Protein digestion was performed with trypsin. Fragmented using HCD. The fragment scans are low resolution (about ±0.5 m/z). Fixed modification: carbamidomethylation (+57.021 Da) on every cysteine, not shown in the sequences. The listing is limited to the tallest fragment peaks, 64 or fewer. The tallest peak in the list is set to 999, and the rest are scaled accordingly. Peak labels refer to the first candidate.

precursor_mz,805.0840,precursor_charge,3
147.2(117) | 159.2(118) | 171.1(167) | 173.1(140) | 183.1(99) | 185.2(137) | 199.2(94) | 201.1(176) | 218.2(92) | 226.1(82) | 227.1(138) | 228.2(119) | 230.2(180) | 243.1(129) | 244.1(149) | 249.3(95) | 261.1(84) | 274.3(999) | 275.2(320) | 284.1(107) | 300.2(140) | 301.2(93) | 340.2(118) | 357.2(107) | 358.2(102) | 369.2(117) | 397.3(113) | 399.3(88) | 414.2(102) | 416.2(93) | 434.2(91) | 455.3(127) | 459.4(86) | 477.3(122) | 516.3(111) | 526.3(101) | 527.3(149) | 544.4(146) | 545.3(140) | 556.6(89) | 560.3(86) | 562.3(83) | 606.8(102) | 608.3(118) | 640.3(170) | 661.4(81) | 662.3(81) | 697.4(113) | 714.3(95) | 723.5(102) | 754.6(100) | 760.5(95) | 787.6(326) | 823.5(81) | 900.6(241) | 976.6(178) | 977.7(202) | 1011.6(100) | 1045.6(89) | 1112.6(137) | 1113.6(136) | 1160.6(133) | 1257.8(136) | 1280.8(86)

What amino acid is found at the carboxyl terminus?
Lysine, written K.

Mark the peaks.
147.2 y1, 159.2 a2, 274.3 b3, 416.2 y4-H2O, 434.2 y4, 544.4 y5-H2O, 562.3 y5, 661.4 y6, 760.5 y7, 976.6 y9, 1011.6 b10, 1160.6 y11

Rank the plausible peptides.
EGSPLEDVALLEALSEVVQGTEK 0.99

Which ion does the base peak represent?
m/z 274.3: b3, the first 3 residues (EGS), charge 1+.

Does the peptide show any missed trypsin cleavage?
None were missed.

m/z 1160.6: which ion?
m/z 1160.6 = y11; the last 11 residues (ALSEVVQGTEK), charge 1+.

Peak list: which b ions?
b3 and b10.